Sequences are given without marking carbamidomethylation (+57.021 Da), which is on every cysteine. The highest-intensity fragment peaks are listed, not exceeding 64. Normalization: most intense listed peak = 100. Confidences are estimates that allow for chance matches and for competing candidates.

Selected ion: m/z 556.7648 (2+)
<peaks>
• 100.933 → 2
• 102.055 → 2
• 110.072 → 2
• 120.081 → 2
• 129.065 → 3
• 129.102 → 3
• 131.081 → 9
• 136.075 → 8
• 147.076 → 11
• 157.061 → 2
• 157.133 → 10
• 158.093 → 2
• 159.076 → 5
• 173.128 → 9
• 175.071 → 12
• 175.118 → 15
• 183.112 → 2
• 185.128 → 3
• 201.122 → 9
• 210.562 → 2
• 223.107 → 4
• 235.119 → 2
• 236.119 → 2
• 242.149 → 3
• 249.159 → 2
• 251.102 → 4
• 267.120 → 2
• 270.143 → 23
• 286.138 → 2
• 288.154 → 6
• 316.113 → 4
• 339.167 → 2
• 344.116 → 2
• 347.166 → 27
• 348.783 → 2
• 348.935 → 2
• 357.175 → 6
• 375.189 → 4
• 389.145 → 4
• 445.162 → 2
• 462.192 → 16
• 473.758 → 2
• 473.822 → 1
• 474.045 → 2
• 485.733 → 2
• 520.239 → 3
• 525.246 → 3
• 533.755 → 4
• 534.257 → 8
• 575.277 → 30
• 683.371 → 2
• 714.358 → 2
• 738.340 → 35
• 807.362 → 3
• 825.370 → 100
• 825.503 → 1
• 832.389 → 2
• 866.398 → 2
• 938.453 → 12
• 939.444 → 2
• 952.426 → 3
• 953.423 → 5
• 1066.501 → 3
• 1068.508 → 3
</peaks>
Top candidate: SSISYIDGDR (high, 99%)
Chemical formula: C46H73N13O19 | Calculated mass: 1111.5146 Da | Precursor error: +0.4 ppm | Explained intensity: 75% | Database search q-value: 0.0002 | Order not fixed by the main ion series: G8-D9
Annotated peaks:
<peaks>
• 100.933 → 2 unassigned
• 102.055 → 2 unassigned
• 110.072 → 2 unassigned
• 120.081 → 2 unassigned
• 129.065 → 3 unassigned
• 129.102 → 3 unassigned
• 131.081 → 9 unassigned
• 136.075 → 8 imm. Y
• 147.076 → 11 a2
• 157.061 → 2 b2-H2O
• 157.133 → 10 unassigned
• 158.093 → 2 y1-NH3
• 159.076 → 5 unassigned
• 173.128 → 9 internal-SI-CO
• 175.071 → 12 b2
• 175.118 → 15 y1
• 183.112 → 2 internal-SI-H2O
• 185.128 → 3 unassigned
• 201.122 → 9 internal-SI
• 210.562 → 2 unassigned
• 223.107 → 4 internal-SY-CO
• 235.119 → 2 unassigned
• 236.119 → 2 unassigned
• 242.149 → 3 unassigned
• 249.159 → 2 unassigned
• 251.102 → 4 internal-SY
• 267.120 → 2 unassigned
• 270.143 → 23 b3-H2O
• 286.138 → 2 internal-IDG
• 288.154 → 6 b3
• 316.113 → 4 unassigned
• 339.167 → 2 unassigned
• 344.116 → 2 unassigned
• 347.166 → 27 y3
• 348.783 → 2 unassigned
• 348.935 → 2 unassigned
• 357.175 → 6 b4-H2O
• 375.189 → 4 b4
• 389.145 → 4 unassigned
• 445.162 → 2 y4-NH3
• 462.192 → 16 y4
• 473.758 → 2 unassigned
• 473.822 → 1 unassigned
• 474.045 → 2 unassigned
• 485.733 → 2 unassigned
• 520.239 → 3 b5-H2O
• 525.246 → 3 unassigned
• 533.755 → 4 unassigned
• 534.257 → 8 unassigned
• 575.277 → 30 y5
• 683.371 → 2 unassigned
• 714.358 → 2 unassigned
• 738.340 → 35 y6
• 807.362 → 3 y7-H2O
• 825.370 → 100 y7
• 825.503 → 1 unassigned
• 832.389 → 2 unassigned
• 866.398 → 2 unassigned
• 938.453 → 12 y8
• 939.444 → 2 unassigned
• 952.426 → 3 unassigned
• 953.423 → 5 unassigned
• 1066.501 → 3 unassigned
• 1068.508 → 3 unassigned
</peaks>

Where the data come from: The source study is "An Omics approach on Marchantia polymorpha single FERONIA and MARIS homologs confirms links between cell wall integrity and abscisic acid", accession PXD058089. Biological source: Marchantia polymorpha. The peptides come from proteins digested with trypsin. Peptides were fragmented with HCD and the spectra were recorded on Q Exactive Plus.